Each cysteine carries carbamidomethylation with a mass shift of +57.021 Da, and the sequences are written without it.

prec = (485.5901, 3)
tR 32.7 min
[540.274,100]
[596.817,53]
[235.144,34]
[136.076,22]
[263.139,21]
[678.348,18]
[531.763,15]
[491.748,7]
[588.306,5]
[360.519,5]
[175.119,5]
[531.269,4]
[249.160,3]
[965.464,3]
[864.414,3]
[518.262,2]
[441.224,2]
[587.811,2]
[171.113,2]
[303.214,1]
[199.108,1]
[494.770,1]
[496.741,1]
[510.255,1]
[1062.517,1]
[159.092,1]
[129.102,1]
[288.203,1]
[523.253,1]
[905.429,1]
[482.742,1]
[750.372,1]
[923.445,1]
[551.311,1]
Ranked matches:
1) VYLPTNCYRLR, probability 99%
Formula: C65H103N19O17S
Mass error: -1.1 ppm
Intensity explained: 95%
Residues whose order the peaks leave open: N6-R9
Fragment assignments:
[540.274,100] [y8^2]
[596.817,53] [y9^2]
[235.144,34] [a2]
[136.076,22] [immonium Y]
[263.139,21] [b2]
[678.348,18] [y10^2]
[531.763,15] [y8-NH3^2]
[491.748,7] [y7^2]
[588.306,5] [y9-NH3^2]
[360.519,5] [y8^3]
[175.119,5] [y1]
[531.269,4] [y8-H2O^2]
[249.160,3] [none]
[965.464,3] [y7-NH3]
[864.414,3] [y6-NH3]
[518.262,2] [none]
[441.224,2] [y6^2]
[587.811,2] [y9-H2O^2]
[171.113,2] [PT-CO internal]
[303.214,1] [none]
[199.108,1] [PT internal]
[494.770,1] [none]
[496.741,1] [none]
[510.255,1] [none]
[1062.517,1] [y8-NH3]
[159.092,1] [none]
[129.102,1] [none]
[288.203,1] [y2]
[523.253,1] [none]
[905.429,1] [none]
[482.742,1] [y7-H2O^2]
[750.372,1] [y5-NH3]
[923.445,1] [none]
[551.311,1] [none]

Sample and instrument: Sample details: run type: standard. Fragmented by HCD. Origin: chemical peptide synthesis.